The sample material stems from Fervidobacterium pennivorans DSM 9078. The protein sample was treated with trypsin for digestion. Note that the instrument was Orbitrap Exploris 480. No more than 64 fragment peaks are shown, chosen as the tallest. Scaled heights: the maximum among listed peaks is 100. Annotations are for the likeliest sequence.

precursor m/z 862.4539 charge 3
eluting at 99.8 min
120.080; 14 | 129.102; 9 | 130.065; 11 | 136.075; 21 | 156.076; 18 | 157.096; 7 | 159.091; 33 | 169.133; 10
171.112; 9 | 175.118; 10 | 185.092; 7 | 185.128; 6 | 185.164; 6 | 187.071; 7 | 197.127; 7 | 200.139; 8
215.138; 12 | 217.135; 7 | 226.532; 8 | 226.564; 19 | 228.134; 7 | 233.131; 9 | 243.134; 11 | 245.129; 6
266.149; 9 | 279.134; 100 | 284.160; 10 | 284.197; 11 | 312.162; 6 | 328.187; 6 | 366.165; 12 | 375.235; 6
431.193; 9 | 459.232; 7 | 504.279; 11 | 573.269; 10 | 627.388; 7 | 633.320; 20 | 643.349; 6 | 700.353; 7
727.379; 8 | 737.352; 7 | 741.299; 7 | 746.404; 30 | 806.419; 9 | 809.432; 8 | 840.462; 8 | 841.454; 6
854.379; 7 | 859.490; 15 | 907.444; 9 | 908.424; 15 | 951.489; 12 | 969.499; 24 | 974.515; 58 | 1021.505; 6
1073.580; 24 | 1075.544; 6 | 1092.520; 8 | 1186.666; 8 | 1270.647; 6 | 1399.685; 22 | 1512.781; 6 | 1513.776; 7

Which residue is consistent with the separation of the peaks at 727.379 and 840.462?
The difference is 113.083, which corresponds to leucine or isoleucine (L/I), residue mass 113.084.

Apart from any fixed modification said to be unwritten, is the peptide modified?
None to report.

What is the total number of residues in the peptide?
The peptide is 22 residues long.

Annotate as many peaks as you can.
175.118 (y1), 375.235 (y3), 504.279 (y4), 633.320 (y5), 746.404 (y6), 859.490 (y7), 974.515 (y8), 1073.580 (y9), 1186.666 (y10), 243.134 (b2), 727.379 (b6), 840.462 (b7), 969.499 (b8), 1270.647 (b11), 1399.685 (b12), 700.353 (b12^2), 1512.781 (b13), 806.419 (b14^2), 951.489 (b8-H2O), 215.138 (a2), 185.128 (int. AL), 187.071 (int. GE), 217.135 (int. PF-CO), 245.129 (int. PF), 328.187 (int. LVD), 431.193 (int. EPFG), 643.349 (int. PFGELV), 120.080 (imm. F), 136.075 (imm. Y), 1513.776 (b13 isotope)

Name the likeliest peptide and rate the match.
ELYALHIEPFGELVDILEESLR
Posterior probability: 0.99

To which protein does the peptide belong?
CheY-like receiver domain-containing protein (Ferpe_1330, H9UD14), residues 130 to 151.

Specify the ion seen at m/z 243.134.
The ion b2 gives the peak at m/z 243.134; it corresponds to the first 2 residues (EL), charge 1+.

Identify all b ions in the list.
b2, b6, b7, b8, b11, b12, b13 and b14.